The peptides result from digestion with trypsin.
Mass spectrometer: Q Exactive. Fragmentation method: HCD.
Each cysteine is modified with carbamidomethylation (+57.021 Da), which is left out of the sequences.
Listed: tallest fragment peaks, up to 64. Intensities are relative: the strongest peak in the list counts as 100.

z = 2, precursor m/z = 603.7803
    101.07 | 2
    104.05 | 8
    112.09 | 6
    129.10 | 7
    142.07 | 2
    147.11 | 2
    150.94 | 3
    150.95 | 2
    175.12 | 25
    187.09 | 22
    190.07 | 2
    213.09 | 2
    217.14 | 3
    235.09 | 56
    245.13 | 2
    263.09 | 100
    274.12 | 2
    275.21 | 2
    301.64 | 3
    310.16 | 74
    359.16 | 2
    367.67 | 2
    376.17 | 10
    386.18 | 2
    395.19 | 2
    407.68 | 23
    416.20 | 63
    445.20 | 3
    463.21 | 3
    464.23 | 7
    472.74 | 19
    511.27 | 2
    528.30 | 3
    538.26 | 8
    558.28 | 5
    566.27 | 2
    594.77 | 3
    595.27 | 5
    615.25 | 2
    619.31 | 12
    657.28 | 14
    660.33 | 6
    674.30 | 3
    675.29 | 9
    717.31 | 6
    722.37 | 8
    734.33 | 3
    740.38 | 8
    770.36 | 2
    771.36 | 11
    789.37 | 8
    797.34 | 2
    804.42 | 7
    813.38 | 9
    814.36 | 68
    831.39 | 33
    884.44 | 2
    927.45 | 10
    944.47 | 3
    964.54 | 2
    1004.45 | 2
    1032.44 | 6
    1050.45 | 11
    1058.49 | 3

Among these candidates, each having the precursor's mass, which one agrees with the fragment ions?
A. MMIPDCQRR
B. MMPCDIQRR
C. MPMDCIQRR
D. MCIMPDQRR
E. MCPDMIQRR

Choose A, MMIPDCQRR. b and y ions that find a matching peak: 13 for A, 6 for B, 3 for C, 3 for D and 3 for E.

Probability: 0.99
Labelled peaks:
Q immonium: 101.07
M immonium: 104.05
R-17 immonium: 112.09
y1: 175.12
PD internal: 213.09
MI-28 internal: 217.14
a2: 235.09
MI internal: 245.13
b2: 263.09
y4-17^2: 301.64
y4^2: 310.16
y5-17^2: 359.16
y5^2: 367.67
b3: 376.17
y6-17^2: 407.68
y6^2: 416.20
CQR internal: 445.20
y7-17^2: 464.23
y7^2: 472.74
y8^2: 538.26
precursor-18^2: 594.77
precursor-17^2: 595.27
y4: 619.31
PDCQR internal: 657.28
y5-17: 717.31
y5: 734.33
y6-18: 813.38
y6-17: 814.36
y6: 831.39
y7-17: 927.45
y7: 944.47
a8: 1004.45
b8: 1032.44
y8-17: 1058.49